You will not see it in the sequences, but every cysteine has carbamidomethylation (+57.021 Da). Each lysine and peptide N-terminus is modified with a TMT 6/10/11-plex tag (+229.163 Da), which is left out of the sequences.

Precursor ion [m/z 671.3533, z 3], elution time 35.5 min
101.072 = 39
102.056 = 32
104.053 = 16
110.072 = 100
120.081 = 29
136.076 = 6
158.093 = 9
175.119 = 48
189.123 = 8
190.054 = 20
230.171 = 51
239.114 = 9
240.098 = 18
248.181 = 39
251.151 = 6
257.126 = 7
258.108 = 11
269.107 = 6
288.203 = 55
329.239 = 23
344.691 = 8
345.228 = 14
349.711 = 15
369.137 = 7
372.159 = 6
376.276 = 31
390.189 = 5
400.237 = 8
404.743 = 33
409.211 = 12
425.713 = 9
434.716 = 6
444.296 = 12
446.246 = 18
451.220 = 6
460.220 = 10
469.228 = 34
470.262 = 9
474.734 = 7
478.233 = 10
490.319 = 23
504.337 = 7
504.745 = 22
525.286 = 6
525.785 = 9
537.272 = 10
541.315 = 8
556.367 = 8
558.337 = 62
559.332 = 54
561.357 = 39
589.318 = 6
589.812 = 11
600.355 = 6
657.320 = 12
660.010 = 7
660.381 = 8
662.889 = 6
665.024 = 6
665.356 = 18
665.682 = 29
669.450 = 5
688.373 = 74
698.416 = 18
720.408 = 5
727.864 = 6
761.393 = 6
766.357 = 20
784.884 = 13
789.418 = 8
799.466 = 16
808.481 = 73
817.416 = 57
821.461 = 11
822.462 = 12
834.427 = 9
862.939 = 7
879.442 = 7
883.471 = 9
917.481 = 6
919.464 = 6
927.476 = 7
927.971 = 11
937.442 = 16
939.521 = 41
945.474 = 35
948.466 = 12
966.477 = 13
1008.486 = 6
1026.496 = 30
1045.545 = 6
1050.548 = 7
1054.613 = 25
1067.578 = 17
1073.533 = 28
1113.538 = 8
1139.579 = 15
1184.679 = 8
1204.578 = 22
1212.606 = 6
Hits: {"SELEEQQMHLNVGLR": 0.99}
PTMs: only the fixed ones; Molecular formula: C82[13C]4H143N24[15N]O28S; Calculated monoisotopic mass: 2011.0360 Da; Error: +1.0 ppm; Share of listed intensity explained: 60%; Bond coverage: 12 of 14; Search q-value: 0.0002
Fragment assignments: y(1) = 175.119; y(2) = 288.203; y(3) = 345.228; y(4) = 444.296; y(5) = 558.337; y(7) = 808.481; y(7)(2+) = 404.743; y(8) = 939.521; y(8)(2+) = 470.262; y(9) = 1067.578; b(2) = 446.246; b(3) = 559.332; b(4) = 688.373; b(5) = 817.416; b(6) = 945.474; b(7) = 1073.533; b(8) = 1204.578; b(10)(2+) = 727.864; b(11)(2+) = 784.884; b(12)(2+) = 834.427; b(13)(2+) = 862.939; b(14)(2+) = 919.464; y(1)-NH3 = 158.093; y(9)-NH3 = 1050.548; y(9)-NH3(2+) = 525.785; y(10)-NH3(2+) = 589.812; b(3)-H2O = 541.315; a(4) = 660.381; a(5) = 789.418; a(6) = 917.481; a(7) = 1045.545; precursor-H2O(3+) = 665.356; precursor-NH3(3+) = 665.682; int(EQ-H2O) = 240.098; int(HL) = 251.151; int(QQ) = 257.126; int(EQ) = 258.108; int(MH) = 269.107; Q immonium = 101.072; E immonium = 102.056; M immonium = 104.053; H immonium = 110.072; cleaved tag = 230.171

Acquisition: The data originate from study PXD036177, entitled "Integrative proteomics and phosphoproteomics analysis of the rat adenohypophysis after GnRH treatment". The sample derives from Rattus norvegicus. The sample: material: adenohypophysis; multiplexed conditions: negative control and GnRH (gonadorelin) treated. Digest: trypsin. Data were collected with HCD fragmentation on Q Exactive HF.